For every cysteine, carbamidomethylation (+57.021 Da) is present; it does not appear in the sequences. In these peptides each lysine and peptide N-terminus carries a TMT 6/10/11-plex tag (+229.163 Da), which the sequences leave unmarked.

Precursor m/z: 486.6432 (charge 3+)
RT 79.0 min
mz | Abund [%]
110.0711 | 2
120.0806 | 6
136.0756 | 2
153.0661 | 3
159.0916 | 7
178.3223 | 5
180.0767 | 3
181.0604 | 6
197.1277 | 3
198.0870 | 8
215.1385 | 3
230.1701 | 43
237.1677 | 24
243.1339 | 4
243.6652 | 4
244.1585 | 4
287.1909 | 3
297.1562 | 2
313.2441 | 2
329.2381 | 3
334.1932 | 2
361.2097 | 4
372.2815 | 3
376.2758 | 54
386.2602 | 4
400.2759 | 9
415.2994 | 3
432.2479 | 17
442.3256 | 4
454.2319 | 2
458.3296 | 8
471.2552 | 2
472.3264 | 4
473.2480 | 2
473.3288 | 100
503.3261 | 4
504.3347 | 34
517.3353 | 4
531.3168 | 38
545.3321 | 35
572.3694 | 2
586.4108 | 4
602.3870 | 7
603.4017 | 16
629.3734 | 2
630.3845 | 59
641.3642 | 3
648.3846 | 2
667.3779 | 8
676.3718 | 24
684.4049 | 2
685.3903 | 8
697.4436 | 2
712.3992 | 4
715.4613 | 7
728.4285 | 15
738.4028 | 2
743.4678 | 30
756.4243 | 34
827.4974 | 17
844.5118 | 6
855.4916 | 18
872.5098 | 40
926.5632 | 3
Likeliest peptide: GLMVLELPK - 99%
Calculated monoisotopic mass: 1456.9093 Da
Error: -1.0 ppm
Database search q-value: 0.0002
Protein match: Nuclear pore complex protein Nup88 (NUP88, Q99567)
Order taken from the database: none
Fragment assignments:
376.2758 y1
473.3288 y2
237.1677 y2(2+)
586.4108 y3
715.4613 y4
287.1909 b1
400.2759 b2
531.3168 b3
630.3845 b4
743.4678 b5
872.5098 b6
697.4436 y4-18
372.2815 a2
503.3261 a3
602.3870 a4
844.5118 a6
215.1385 int(LE-28)
243.1339 int(LE)
230.1701 tag ion

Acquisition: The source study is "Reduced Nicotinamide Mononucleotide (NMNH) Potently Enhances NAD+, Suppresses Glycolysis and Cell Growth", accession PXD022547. The sample was taken from Homo sapiens. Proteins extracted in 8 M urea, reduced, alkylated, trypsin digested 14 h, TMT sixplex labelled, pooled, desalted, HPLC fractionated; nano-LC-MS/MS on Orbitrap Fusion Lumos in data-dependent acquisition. Sample details: material: cultured cells. The proteins had been digested by trypsin. These are HCD spectra acquired on Orbitrap Fusion Lumos.